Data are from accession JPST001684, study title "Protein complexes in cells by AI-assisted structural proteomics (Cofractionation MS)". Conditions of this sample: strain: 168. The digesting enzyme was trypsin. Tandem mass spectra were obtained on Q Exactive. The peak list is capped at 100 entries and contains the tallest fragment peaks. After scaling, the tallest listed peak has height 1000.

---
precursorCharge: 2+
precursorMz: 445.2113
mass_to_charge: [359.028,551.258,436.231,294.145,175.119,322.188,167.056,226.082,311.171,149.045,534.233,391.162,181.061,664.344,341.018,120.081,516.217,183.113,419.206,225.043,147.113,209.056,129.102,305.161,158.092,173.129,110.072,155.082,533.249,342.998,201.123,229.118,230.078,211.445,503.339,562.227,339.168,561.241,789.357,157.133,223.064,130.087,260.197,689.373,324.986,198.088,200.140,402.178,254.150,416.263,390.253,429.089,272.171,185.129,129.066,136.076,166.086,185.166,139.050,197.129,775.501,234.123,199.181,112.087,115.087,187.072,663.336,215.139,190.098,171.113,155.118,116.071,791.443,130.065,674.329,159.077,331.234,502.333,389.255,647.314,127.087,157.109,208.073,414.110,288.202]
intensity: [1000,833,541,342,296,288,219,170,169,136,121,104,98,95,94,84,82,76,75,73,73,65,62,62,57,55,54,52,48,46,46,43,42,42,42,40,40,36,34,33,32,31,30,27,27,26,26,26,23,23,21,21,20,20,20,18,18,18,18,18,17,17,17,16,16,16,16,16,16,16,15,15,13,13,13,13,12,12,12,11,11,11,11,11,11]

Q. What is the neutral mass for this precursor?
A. By the relation M = (m/z − 1.00728) × 2, M is 888.408 Da.

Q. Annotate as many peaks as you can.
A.
112.087: immonium R-NH3
120.081: immonium F
157.109: y1-H2O
158.092: y1-NH3
175.119: y1
198.088: a2
201.123: int ID-CO
208.073: b2-H2O
209.056: b2-NH3
226.082: b2
229.118: int ID
230.078: int DN
305.161: y2-NH3
311.171: a3
322.188: y2
339.168: b3
419.206: y3-NH3
436.231: y3
533.249: y4-H2O
534.233: y4-NH3
551.258: y4
647.314: y5-NH3
664.344: y5

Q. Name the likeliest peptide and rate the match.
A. (-17.03)-QNIDNFR (high, 99%)

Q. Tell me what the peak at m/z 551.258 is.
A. The signal at m/z 551.258 corresponds to y4, namely the last 4 residues (DNFR), charge 1+.